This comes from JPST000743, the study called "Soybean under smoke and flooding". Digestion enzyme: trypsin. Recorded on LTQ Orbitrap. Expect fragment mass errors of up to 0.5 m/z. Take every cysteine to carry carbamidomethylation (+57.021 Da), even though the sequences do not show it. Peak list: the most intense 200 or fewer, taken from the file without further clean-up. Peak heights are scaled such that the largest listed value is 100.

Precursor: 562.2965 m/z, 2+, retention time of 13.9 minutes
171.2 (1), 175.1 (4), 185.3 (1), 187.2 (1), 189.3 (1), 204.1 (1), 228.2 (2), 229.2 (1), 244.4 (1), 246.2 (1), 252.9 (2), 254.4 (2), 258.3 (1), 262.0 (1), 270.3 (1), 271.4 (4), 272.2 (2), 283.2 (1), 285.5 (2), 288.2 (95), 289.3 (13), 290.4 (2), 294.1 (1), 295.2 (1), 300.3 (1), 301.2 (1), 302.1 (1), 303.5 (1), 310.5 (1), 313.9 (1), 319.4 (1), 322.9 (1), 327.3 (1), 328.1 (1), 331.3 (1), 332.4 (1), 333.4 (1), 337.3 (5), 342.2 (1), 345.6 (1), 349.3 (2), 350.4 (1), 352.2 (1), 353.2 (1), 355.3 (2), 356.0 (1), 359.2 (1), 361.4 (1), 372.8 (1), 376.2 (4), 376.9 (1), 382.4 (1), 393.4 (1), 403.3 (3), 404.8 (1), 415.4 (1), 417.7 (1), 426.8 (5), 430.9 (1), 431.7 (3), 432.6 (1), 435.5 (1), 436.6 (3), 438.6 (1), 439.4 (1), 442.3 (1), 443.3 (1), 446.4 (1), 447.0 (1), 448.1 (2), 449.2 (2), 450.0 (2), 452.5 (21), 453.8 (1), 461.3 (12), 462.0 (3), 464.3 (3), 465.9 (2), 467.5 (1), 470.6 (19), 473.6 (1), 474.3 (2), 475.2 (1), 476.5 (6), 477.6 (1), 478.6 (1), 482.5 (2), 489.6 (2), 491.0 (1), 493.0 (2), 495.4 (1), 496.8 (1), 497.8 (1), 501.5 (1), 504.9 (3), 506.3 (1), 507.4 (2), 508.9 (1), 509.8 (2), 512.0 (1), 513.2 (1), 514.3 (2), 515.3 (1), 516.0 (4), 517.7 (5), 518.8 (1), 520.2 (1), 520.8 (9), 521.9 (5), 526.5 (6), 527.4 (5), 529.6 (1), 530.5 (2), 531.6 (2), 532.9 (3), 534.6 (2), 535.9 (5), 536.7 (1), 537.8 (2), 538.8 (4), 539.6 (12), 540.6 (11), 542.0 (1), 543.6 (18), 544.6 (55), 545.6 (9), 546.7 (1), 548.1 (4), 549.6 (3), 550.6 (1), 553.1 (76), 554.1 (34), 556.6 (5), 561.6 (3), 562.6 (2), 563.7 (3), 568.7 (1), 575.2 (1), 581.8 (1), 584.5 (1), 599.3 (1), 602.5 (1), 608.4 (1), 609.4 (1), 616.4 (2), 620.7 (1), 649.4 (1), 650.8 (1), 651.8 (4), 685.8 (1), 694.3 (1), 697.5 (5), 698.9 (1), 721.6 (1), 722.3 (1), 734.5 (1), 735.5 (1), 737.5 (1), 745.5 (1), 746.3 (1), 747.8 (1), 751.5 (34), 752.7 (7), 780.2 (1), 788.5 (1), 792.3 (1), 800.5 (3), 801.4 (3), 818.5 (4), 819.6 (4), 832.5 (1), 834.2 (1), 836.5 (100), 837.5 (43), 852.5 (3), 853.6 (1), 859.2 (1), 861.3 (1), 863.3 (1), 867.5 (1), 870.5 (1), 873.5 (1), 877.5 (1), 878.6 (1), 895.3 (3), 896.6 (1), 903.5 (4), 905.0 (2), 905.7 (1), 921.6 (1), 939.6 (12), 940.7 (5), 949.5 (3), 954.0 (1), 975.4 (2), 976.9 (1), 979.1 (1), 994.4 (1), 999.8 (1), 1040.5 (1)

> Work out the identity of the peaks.
175.1 y_1 +R, 288.2 y_2 +I, 403.3 y_3 +D, 751.5 y_6 +PNH, 852.5 y_7 +T, 939.6 y_8 +S, 836.5 b_8, 949.5 b_9 +I, 271.4 y_2-NH3, 461.3 y_8-H2O 2+, 355.3 b_4-H2O, 452.5 b_5-H2O, 818.5 b_8-H2O, 819.6 b_8-NH3, 470.6 y_8 2+ or b_5, 553.1 parent-H2O 2+, 752.7 y_6 M+1, 837.5 b_8 M+1, 853.6 y_7 M+1, 940.7 y_8 M+1

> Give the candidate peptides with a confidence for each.
ALSTPNHDIR [99%]

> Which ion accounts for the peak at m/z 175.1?
m/z 175.1 = y_1; the last residue (R), charge 1+.

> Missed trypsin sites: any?
No.

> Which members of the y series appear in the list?
y1, y2, y3, y6, y7 and y8.

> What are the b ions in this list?
b8 and b9.